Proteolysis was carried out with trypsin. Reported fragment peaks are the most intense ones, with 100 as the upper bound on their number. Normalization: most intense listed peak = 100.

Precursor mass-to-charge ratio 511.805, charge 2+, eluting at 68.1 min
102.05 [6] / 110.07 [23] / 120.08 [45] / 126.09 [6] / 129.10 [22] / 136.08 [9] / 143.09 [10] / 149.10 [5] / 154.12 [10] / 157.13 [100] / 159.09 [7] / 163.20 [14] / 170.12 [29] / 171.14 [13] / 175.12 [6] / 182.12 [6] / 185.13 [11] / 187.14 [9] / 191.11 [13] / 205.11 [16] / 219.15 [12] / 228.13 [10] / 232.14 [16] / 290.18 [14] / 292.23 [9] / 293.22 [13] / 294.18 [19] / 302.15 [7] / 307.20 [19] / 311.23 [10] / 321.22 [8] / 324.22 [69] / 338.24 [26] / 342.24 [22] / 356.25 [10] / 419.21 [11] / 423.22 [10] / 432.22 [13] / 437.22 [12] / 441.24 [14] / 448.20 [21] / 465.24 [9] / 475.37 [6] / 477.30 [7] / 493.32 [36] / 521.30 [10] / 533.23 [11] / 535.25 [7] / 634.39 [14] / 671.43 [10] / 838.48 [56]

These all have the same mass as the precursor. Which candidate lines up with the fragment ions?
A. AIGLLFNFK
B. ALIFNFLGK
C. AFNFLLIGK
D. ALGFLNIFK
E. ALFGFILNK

Candidate D: ALGFLNIFK.

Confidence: high
Ions assigned: 294.18: y2 | 521.30: y4 | 634.39: y5 | 838.48: y7 | 185.13: b2 | 129.10: y1-H2O | 157.13: a2 | 432.22: int. GFLN | 120.08: imm. F